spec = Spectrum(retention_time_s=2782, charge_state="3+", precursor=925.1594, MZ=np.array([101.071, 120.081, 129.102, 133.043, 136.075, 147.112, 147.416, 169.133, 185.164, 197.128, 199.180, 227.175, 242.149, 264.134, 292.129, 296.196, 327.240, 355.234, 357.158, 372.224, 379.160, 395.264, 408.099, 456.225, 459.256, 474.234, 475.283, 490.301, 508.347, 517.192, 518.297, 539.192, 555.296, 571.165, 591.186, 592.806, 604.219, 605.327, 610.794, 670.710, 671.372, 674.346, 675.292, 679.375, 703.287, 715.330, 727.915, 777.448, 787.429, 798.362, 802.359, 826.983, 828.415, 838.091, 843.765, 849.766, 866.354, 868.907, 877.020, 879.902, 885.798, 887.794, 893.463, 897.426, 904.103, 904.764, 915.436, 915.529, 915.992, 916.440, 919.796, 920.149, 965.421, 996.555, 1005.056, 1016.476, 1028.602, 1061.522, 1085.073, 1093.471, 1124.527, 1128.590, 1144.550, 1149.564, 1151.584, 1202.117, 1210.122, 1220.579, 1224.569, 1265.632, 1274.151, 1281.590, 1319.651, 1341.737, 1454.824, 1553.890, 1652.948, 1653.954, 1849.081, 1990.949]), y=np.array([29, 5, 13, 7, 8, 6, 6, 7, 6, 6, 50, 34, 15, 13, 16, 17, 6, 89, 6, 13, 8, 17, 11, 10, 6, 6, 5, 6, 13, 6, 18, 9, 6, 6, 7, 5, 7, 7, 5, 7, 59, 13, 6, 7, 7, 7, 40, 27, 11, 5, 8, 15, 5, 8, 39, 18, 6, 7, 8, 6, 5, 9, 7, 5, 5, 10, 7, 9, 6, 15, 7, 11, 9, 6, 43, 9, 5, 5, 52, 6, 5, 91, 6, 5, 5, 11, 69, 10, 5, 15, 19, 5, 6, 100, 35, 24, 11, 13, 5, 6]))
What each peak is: {"147.11": "y1+ +K", "372.22": "y3+ +PQ", "459.26": "y4+ +S", "674.35": "y6+ +TN", "787.43": "y7+ +I", "915.53": "y8+ +K", "1028.60": "y9+ +L", "1341.74": "y12+ +PDT", "671.37": "y12++", "1454.82": "y13+ +L", "727.92": "y13++", "1553.89": "y14+ +V", "777.45": "y14++", "1652.95": "y15+ +V", "826.98": "y15++", "1849.08": "y17+ +PV", "1005.06": "y18++ +C(+57.02)", "1085.07": "y19++ +C(+57.02)", "1128.59": "y20++ +S", "1210.12": "y21++ +Y", "1274.15": "y22++ +Q", "849.77": "y22+++", "227.18": "b2+ +LL", "355.23": "b3+ +Q", "518.30": "b4+ +Y", "605.33": "b5+ +S", "1220.58": "b10+", "1319.65": "b11+ +V", "129.10": "y1-H2O+", "1265.63": "y22-NH3++", "199.18": "a2+", "327.24": "a3+", "490.30": "a4+", "169.13": "int. PV-CO", "197.13": "int. PV", "242.15": "int. LQ", "264.13": "int. QY-CO", "292.13": "int. QY", "296.20": "int. PVV", "357.16": "int. C(+57.02)PV", "379.16": "int. QYS", "395.26": "int. PVVV", "408.10": "int. SC(+57.02)C(+57.02)", "456.23": "int. C(+57.02)PVV", "508.35": "int. PVVVL", "517.19": "int. C(+57.02)C(+57.02)PV", "539.19": "int. QYSC(+57.02)", "571.17": "int. YSC(+57.02)C(+57.02)", "101.07": "imm Q", "133.04": "imm C(cam)", "136.08": "imm Y", "1653.95": "y15+ iso1"}
Peptide call: LLQYSC(+57.02)C(+57.02)PVVVLPDTLKITNSPQK (prob. 99%)
Modifications: carbamidomethylation on C6 and carbamidomethylation on C7
Theoretical neutral mass: 2772.4554 Da
Residues whose order the peaks leave open: P8-V9, P13-T15, T19-N20, P22-Q23

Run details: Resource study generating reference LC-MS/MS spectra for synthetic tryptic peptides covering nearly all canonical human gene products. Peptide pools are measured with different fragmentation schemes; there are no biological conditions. The sample: run type: standard. Fragmentation technique: HCD. Material: synthetic peptides.